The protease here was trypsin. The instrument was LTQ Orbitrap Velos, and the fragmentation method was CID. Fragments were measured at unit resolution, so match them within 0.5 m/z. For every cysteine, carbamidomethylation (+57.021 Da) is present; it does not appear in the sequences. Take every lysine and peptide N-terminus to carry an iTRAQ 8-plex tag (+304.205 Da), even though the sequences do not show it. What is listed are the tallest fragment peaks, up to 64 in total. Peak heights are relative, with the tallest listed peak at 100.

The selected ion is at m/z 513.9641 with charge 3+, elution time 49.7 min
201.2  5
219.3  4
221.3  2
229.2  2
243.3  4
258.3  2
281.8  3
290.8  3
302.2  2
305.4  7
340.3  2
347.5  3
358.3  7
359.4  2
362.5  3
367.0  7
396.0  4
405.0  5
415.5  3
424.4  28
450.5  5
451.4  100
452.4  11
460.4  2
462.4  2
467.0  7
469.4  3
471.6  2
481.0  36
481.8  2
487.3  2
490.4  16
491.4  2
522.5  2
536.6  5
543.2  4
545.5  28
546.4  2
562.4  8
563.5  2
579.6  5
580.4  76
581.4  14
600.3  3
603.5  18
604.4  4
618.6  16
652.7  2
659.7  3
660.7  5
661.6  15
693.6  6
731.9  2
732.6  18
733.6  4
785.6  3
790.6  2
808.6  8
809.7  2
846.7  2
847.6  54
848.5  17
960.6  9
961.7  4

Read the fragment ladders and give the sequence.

The precursor ion (m/z 513.9641, charge 3+) has a neutral mass of 1538.870 Da.

y ladder as read from the C-terminus, with water plus a proton (19.018) as the base:
y1 451.4: +432.4 = K(+304.21)
y2 580.4: +129.0 = E
y3 693.6: +113.2 = L/I
y4 808.6: +115.0 = D
From the end of the y ladder to the whole peptide (MH+): 731.3 = a stretch that the mass alone does not identify

The b series goes from the N-terminus, and its starting value is a proton (1.007):
b1 362.5: +361.5 = G with the terminal +304.21
b2 490.4: +127.9 = Q
b3 603.5: +113.1 = L/I
b4 732.6: +129.1 = E
b5 847.6: +115.0 = D
b6 960.6: +113.0 = L/I
Difference between MH+ less water and the last b ion: 561.3 = a gap consistent with E + K(+304.21)

Peptide match GQLEDLEK; calc. mass 1538.877 Da. The masses do not tell L from I, so that choice is not read from the ladders.

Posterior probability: 0.99
Matched peaks: 451.4 -> y1; 580.4 -> y2; 847.6 -> b5; 481.0 -> b6 2+; 424.4 -> b5 2+; 545.5 -> b7 2+; 603.5 -> b3; 732.6 -> b4; 848.5 -> b5 iso1; 490.4 -> b2; 581.4 -> y2 iso1; 452.4 -> y1 iso1; 960.6 -> b6; 562.4 -> y2-H2O; 808.6 -> y4; 367.0 -> b4 2+; 693.6 -> y3; 405.0 -> y4 2+; 961.7 -> b6 iso1; 733.6 -> b4 iso1; 604.4 -> b3 iso1; 469.4 -> y5 2+; 362.5 -> b1; 290.8 -> y2 2+; 809.7 -> y4 iso1; 790.6 -> y4-H2O; 462.4 -> a2; 563.5 -> y2-H2O iso1; 491.4 -> b2 iso1